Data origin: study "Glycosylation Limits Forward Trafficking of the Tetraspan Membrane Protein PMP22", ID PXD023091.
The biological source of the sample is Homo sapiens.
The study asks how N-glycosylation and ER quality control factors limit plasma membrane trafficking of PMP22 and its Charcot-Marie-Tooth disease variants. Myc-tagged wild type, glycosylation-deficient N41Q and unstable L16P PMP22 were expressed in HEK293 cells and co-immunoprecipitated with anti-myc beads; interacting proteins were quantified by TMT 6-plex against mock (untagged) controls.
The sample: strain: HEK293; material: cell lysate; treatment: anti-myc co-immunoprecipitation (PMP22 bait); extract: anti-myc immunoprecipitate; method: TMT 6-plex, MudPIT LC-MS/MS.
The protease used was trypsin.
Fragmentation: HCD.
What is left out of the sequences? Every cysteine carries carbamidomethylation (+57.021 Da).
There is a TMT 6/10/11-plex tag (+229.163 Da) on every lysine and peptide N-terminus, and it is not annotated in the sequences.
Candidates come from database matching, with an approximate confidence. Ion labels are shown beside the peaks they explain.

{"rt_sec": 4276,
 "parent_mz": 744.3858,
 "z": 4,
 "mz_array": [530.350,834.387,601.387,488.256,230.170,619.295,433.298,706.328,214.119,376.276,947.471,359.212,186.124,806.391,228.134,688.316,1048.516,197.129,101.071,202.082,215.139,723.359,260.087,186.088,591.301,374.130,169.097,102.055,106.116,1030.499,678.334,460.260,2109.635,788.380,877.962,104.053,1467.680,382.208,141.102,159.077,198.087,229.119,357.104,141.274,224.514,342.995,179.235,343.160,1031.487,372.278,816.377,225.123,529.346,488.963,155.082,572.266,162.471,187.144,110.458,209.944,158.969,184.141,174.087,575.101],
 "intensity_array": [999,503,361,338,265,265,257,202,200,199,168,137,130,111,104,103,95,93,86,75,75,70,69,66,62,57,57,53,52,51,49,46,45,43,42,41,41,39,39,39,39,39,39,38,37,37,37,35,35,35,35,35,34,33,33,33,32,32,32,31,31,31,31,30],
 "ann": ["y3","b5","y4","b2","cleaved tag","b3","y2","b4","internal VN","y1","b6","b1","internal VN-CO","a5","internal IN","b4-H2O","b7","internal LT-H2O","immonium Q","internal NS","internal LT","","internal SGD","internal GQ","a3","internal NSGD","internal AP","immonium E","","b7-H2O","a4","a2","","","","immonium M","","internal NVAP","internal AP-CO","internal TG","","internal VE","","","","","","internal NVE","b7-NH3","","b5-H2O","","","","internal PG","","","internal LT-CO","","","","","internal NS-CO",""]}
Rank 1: EEMSQLTGQNSGDVNVEINVAPGK (confidence 90%)
Chemical formula: C119[13C]8H210N32[15N]2O45S | Calculated monoisotopic mass: 2973.5119 Da | Mass error: +0.7 ppm | Intensity explained: 87% | Bond coverage: 11 of 23 | Source protein: Keratin, type I cytoskeletal 9 (KRT9, P35527) | Measured neutral mass: 2973.514 Da | Order taken from the database: G8-V20